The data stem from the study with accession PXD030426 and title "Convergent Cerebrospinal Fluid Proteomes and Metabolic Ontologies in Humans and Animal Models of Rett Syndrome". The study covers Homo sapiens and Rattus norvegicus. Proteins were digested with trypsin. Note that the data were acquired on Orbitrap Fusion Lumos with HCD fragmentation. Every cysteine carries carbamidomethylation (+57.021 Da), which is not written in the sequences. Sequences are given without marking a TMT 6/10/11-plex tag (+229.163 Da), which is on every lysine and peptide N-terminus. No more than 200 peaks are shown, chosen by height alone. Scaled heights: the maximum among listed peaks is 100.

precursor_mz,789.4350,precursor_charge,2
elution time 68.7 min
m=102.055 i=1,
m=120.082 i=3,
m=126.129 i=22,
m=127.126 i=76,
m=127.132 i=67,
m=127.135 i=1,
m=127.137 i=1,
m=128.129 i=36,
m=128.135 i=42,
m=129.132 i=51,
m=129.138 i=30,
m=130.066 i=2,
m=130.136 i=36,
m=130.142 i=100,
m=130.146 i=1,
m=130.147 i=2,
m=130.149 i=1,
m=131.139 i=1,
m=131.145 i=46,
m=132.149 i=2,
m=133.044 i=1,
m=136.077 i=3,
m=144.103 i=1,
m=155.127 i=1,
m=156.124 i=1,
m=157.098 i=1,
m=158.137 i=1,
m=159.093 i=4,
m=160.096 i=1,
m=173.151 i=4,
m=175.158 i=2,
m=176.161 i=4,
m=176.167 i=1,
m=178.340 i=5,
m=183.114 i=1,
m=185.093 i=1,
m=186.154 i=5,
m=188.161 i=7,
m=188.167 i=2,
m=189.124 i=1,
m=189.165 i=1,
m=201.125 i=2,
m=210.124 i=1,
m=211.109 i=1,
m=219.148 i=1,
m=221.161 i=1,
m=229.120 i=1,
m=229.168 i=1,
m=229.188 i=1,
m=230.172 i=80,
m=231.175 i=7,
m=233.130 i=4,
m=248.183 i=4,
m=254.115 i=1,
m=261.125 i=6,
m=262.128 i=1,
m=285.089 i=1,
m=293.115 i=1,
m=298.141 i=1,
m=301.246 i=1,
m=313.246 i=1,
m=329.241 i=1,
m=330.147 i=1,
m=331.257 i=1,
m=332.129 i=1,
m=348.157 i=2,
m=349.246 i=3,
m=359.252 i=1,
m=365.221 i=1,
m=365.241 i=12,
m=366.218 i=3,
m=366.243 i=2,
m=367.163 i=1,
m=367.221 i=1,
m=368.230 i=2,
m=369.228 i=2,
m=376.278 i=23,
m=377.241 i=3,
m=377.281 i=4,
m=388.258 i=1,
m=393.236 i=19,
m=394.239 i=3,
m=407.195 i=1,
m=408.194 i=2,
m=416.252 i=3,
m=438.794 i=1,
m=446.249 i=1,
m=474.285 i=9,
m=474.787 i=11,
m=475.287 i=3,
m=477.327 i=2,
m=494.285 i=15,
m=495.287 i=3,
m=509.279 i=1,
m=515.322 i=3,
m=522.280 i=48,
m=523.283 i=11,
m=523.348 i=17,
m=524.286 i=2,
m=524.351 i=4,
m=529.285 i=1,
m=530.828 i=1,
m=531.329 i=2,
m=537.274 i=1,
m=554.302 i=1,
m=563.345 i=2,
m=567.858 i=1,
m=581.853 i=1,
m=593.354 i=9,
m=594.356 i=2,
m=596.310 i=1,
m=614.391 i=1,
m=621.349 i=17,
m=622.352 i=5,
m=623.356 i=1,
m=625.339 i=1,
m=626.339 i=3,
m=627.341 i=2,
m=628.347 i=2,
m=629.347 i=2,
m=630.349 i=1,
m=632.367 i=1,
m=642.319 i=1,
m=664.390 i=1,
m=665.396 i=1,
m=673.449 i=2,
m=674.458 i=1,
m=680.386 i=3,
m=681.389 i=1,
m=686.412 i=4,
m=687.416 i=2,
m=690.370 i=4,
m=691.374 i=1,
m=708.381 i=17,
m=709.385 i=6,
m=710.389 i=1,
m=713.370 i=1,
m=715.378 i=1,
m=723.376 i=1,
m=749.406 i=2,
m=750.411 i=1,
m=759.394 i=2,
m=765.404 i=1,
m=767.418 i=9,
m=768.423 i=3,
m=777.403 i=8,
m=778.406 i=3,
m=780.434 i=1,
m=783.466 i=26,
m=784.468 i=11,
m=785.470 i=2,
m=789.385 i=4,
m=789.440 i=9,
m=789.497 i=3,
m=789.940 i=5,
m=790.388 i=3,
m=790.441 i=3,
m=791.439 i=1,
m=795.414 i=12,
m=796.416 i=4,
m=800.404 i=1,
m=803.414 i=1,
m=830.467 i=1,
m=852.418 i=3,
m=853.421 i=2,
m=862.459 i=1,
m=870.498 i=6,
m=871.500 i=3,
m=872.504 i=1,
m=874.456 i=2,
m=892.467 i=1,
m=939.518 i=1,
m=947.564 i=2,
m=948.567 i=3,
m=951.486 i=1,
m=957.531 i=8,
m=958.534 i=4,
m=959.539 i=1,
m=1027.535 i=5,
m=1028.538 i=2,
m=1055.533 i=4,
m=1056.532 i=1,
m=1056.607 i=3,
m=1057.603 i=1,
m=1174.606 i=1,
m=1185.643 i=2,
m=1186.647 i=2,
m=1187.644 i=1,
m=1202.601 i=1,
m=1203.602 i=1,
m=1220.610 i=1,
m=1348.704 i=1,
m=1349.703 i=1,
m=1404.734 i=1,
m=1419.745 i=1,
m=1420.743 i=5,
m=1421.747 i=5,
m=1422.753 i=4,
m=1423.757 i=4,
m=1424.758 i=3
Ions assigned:
376.278	y(1)
523.348	y(2)
686.412	y(3)
783.466	y(4)
870.498	y(5)
957.531	y(6)
1056.607	y(7)
1185.643	y(8)
393.236	b(1)
522.280	b(2)
621.349	b(3)
708.381	b(4)
795.414	b(5)
892.467	b(6)
1055.533	b(7)
1202.601	b(8)
359.252	y(1)-NH3
939.518	y(6)-H2O
690.370	b(4)-H2O
777.403	b(5)-H2O
874.456	b(6)-H2O
365.241	a(1)
494.285	a(2)
593.354	a(3)
680.386	a(4)
767.418	a(5)
1027.535	a(7)
1174.606	a(8)
780.434	precursor-H2O++
789.440	precursor++
157.098	internal SP-CO
185.093	internal SP
201.125	internal EV-CO
211.109	internal EV-H2O
229.120	internal EV
233.130	internal PY-CO
261.125	internal PY
330.147	internal SPY-H2O
348.157	internal SPY
408.194	internal PYF
102.055	imm E
120.082	imm F
136.077	imm Y
230.172	cleaved tag
126.129	tag reporter
127.126	tag reporter
127.132	tag reporter
127.135	tag reporter
127.137	tag reporter
128.129	tag reporter
128.135	tag reporter
129.132	tag reporter
129.138	tag reporter
130.136	tag reporter
130.142	tag reporter
130.146	tag reporter
130.147	tag reporter
131.139	tag reporter
131.145	tag reporter
132.149	tag reporter M+1
231.175	cleaved tag M+1
262.128	internal PY M+1
366.243	a(1) M+1
377.281	y(1) M+1
394.239	b(1) M+1
495.287	a(2) M+1
523.283	b(2) M+1
524.286	b(2) M+2
524.351	y(2) M+1
594.356	a(3) M+1
622.352	b(3) M+1
623.356	b(3) M+2
681.389	a(4) M+1
687.416	y(3) M+1
691.374	b(4)-H2O M+1
709.385	b(4) M+1
710.389	b(4) M+2
768.423	a(5) M+1
778.406	b(5)-H2O M+1
784.468	y(4) M+1
785.470	y(4) M+2
789.940	precursor++ M+1
790.441	precursor++ M+2
796.416	b(5) M+1
871.500	y(5) M+1
872.504	y(5) M+2
958.534	y(6) M+1
959.539	y(6) M+2
1028.538	a(7) M+1
1056.532	b(7) M+1
1057.603	y(7) M+1
1186.647	y(8) M+1
1187.644	y(8) M+2
1203.602	b(8) M+1
Candidate: YEVSSPYFK
How sure: high, 99%
Calculated monoisotopic mass: 1576.8543 Da
Error: +0.7 ppm
Intensity explained: 83%